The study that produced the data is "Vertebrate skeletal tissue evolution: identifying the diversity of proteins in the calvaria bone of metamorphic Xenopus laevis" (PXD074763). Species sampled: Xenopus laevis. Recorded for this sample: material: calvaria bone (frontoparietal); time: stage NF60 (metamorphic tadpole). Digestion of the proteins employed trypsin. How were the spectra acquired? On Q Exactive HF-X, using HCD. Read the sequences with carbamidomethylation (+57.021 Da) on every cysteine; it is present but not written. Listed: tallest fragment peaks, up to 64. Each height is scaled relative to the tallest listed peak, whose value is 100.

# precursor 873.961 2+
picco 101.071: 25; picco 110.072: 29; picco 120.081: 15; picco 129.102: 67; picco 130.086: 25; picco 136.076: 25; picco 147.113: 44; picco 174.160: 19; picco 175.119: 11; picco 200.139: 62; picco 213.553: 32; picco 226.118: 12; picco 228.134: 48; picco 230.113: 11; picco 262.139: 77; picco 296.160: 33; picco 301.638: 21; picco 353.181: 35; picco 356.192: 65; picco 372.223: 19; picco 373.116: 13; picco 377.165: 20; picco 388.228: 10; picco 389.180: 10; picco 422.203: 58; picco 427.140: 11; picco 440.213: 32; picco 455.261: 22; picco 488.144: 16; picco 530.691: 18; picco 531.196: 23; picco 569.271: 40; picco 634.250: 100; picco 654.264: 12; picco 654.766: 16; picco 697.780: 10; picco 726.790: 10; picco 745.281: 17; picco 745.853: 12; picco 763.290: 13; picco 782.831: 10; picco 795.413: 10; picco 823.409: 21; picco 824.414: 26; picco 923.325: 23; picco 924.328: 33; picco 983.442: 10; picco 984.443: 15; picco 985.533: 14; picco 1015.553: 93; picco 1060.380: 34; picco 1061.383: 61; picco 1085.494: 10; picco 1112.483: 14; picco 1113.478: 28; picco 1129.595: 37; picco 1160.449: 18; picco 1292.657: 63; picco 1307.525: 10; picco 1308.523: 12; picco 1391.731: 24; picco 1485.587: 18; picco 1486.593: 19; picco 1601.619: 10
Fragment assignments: 175.12: y1 +R; 388.23: y3 +NV; 1015.55: y9; 1129.60: y10 +N; 1292.66: y11 +Y; 1391.73: y12 +V; 228.13: b2 +NI; 356.19: b3 +Q; 455.26: b4 +V; 200.14: a2; 101.07: immonium Q; 136.08: immonium Y
Proposed sequence: NIQVYNPTTNTLNVR (firm, 99%)
Chemical formula: C75H123N23O25
Calculated monoisotopic mass: 1745.9060 Da
Share of listed intensity explained: 28%
Observed mass: 1745.907 Da